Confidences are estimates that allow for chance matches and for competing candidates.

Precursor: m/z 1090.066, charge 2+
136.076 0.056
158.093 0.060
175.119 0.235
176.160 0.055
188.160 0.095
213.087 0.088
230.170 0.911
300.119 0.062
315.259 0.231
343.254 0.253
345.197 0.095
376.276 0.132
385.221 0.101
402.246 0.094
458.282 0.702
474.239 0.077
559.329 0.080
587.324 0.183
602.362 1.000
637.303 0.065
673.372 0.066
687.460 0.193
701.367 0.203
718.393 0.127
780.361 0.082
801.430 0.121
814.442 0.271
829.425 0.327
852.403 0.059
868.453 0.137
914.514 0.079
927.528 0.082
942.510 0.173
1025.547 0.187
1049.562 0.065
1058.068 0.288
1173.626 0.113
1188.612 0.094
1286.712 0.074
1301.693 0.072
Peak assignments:
136.076,Y immonium
158.093,y1-NH3
175.119,y1
213.087,PD internal
230.170,whole tag
300.119,PDS internal
315.259,a1
343.254,b1
385.221,y4-NH3
402.246,y4
458.282,b2
559.329,a3
587.324,b3
602.362,y6
673.372,a4
701.367,b4
801.430,a5
814.442,y8
829.425,b5
914.514,a6
927.528,y9
942.510,b6
1025.547,b7-CH4SO
1058.068,precursor-CH4SO++
1173.626,y11-CH4SO
1188.612,b8-CH4SO
1286.712,y12-CH4SO
1301.693,b9-CH4SO
Likeliest peptide: [TMT6plex]-IDENQLM[Oxidation]YLPDSIGGLR
Reliability: 99%
Runners-up: none in contention
Modified residues: a TMT 6/10/11-plex tag on the N-terminus and oxidation on M7; Monoisotopic mass: 2178.1194 Da; Cleavages seen: 11 of 16; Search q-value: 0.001

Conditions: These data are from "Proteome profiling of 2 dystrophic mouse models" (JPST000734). The sample was obtained from Mus musculus. Sample details: strain: C57BL/6 background; material: tibialis anterior muscle; health: mixed: healthy and Duchenne muscular dystrophy models; multiplexed genotypes: wild type, mdx, mdx52 (3 mice each); fraction: IEF fraction 11. The protein sample was treated with trypsin for digestion. Acquisition details: instrument Q Exactive, fragmentation HCD.